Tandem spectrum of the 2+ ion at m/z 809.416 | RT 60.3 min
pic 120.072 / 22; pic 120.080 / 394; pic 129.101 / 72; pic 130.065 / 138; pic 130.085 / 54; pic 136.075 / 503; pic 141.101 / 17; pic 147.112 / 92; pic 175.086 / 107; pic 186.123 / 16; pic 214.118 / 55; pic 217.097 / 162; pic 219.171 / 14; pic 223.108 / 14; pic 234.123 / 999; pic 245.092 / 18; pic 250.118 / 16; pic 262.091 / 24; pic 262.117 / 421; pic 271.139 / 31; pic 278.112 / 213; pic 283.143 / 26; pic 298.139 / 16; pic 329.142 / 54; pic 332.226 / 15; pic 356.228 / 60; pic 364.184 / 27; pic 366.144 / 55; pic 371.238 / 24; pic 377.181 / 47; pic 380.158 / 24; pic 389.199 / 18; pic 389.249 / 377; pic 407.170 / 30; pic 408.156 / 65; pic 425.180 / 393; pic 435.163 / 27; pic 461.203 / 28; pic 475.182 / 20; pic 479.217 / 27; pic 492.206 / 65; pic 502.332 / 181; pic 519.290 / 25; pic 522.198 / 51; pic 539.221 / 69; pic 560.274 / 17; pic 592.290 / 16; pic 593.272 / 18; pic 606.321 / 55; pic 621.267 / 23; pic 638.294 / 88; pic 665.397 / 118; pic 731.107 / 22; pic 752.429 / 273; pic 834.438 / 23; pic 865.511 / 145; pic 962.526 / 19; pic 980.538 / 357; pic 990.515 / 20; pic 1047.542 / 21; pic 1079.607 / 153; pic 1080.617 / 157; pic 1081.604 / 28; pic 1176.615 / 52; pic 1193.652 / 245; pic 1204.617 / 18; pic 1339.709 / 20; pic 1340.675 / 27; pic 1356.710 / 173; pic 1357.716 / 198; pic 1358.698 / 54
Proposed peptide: NFYNVDISYLK[GG]K 99%
Formula: C75H112N18O22 | Calculated monoisotopic mass: 1616.8199 Da | Intensity explained: 86% | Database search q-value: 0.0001 | Observed mass: 1616.817 Da
What each peak is: 120.080 immonium F, 129.101 y1-H2O, 130.085 y1-NH3, 136.075 immonium Y, 147.112 y1, 186.123 internal-NV-CO, 214.118 internal-NV, 234.123 a2, 245.092 b2-NH3, 250.118 internal-YN-CO, 262.117 b2, 278.112 internal-YN, 329.142 internal-NVD, 356.228 internal-LK[GG], 364.184 internal-ISY, 371.238 y2-H2O, 377.181 internal-YNV, 389.249 y2, 407.170 b3-H2O, 408.156 b3-NH3, 425.180 b3, 492.206 internal-YNVD, 502.332 y3, 519.290 internal-YLK[GG], 522.198 b4-NH3, 539.221 b4, 606.321 internal-SYLK[GG], 621.267 b5-NH3, 638.294 b5, 665.397 y4, 752.429 y5, 865.511 y6, 962.526 y7-H2O, 980.538 y7, 1079.607 y8, 1080.617 y8 M+1, 1176.615 y9-NH3, 1193.652 y9, 1356.710 y10, 1357.716 y10 M+1

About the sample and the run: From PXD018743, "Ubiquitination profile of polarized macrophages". The biological material was derived from Mus musculus. Sample conditions: material: macrophages; treatment: interleukin-4; extract: K-ε-GG ubiquitin remnant peptide enrichment. The protease here was trypsin. Acquired on Q Exactive with HCD.